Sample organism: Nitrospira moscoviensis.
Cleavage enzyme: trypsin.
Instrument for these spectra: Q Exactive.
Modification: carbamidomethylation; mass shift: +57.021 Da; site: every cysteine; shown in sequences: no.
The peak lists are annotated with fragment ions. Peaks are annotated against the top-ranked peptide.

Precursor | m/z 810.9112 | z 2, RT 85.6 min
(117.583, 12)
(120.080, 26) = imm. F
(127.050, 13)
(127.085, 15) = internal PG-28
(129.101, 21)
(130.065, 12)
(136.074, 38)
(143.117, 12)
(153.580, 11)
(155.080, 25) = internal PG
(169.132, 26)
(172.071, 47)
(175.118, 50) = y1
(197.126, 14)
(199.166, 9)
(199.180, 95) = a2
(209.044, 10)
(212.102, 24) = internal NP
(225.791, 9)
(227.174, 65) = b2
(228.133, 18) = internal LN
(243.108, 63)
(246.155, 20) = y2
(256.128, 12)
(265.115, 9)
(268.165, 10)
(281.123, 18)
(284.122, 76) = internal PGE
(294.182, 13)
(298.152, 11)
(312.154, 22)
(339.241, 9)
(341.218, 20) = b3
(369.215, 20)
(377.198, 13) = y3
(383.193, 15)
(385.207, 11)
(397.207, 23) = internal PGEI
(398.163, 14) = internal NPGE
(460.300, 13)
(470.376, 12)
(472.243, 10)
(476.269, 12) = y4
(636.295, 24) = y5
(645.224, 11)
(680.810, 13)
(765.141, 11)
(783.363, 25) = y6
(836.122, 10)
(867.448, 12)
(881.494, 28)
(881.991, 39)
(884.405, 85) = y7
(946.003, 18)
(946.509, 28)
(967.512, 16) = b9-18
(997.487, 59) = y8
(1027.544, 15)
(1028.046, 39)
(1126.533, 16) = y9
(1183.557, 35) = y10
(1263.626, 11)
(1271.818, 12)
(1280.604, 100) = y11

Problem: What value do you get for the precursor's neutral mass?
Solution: 1619.808 Da, i.e. (m/z − 1.00728) × 2.

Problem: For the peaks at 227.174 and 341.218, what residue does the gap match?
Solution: The peaks are 114.044 apart, matching asparagine (N) with residue mass 114.043.

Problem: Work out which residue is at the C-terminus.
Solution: R, that is, arginine.

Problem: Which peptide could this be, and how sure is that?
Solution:
1. LLNPGEITFCVMAR (prob. 0.99)

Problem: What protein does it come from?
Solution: Pyruvoyl-dependent arginine decarboxylase AaxB (pdaD, A0A0K2GIA2), residues 58 to 71.

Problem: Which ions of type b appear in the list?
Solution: b2 and b3.

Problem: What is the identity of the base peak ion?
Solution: m/z 1280.604 = y11; the last 11 residues (PGEITFCVMAR), charge 1+.

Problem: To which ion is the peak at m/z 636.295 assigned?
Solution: m/z 636.295 corresponds to y5, i.e. the last 5 residues (CVMAR), charge 1+.